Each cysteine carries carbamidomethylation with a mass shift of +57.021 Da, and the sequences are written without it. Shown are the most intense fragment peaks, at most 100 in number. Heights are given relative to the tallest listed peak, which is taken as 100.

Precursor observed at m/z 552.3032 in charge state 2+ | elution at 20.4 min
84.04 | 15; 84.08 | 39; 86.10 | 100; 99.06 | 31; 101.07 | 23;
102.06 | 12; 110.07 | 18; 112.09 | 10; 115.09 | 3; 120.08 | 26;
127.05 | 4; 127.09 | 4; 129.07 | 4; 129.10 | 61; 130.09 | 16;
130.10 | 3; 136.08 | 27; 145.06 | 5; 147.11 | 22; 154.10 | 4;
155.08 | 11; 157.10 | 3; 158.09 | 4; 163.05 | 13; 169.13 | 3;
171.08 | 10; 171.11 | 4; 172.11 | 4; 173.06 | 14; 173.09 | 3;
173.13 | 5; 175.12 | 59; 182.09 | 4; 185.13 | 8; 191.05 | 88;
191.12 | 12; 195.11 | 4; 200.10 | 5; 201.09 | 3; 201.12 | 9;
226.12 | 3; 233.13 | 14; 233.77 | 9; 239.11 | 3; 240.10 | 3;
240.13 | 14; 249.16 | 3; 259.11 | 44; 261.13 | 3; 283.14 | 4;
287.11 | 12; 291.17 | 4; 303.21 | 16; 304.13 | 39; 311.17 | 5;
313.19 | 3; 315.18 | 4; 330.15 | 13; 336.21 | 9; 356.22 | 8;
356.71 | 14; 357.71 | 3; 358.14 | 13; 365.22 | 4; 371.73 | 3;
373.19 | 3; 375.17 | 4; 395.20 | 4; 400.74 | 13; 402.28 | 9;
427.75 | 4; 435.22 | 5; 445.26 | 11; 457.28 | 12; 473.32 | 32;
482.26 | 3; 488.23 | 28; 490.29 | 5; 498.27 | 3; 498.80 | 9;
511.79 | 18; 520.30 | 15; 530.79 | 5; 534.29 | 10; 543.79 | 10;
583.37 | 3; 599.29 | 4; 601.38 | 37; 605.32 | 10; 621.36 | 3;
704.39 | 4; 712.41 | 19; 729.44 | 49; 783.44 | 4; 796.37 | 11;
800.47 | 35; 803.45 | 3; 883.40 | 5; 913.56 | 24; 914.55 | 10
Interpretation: [Carbamyl]-M[Oxidation]LAQQAVKR (secure)
Chemical formula: C45H82N16O14S
Mass error: +0.1 ppm
Protein: Dolichyl-diphosphooligosaccharide--protein glycosyltransferase subunit 2 (RPN2, P04844)
Location: 620-628
Precursor neutral mass: 1102.592 Da
Fragment annotation: 84.04 -> immonium Q-NH3 | 84.08 -> immonium K-NH3 | 86.10 -> immonium L/I | 101.07 -> immonium Q | 112.09 -> immonium R-NH3 | 158.09 -> y1-NH3 | 163.05 -> a1 | 171.11 -> int(AV) | 172.11 -> int(AQ-CO) | 175.12 -> y1 | 185.13 -> int(LA) | 191.05 -> b1 | 200.10 -> int(AQ) | 240.13 -> b2-CH4SO | 303.21 -> y2 | 304.13 -> b2 | 311.17 -> b3-CH4SO | 313.19 -> int(LAQ) | 356.71 -> y6-NH3²⁺ | 365.22 -> y6²⁺ | 375.17 -> b3 | 400.74 -> y7²⁺ | 402.28 -> y3 | 457.28 -> y8²⁺ | 473.32 -> y4 | 520.30 -> prec-CH4SO²⁺ | 543.79 -> prec-NH3²⁺ | 601.38 -> y5 | 712.41 -> y6-NH3 | 729.44 -> y6 | 783.44 -> y7-NH3 | 800.47 -> y7 | 913.56 -> y8

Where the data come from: Biological source: Homo sapiens. Recorded for this sample: material: lung tissue; clinical group: lung squamous cell carcinoma tumor; method: label-free LC-MS/MS, Q Exactive, basic reversed-phase fractionation; fraction: bRPLC fraction 02. Digestion protease: trypsin. Fragment ions were generated by HCD.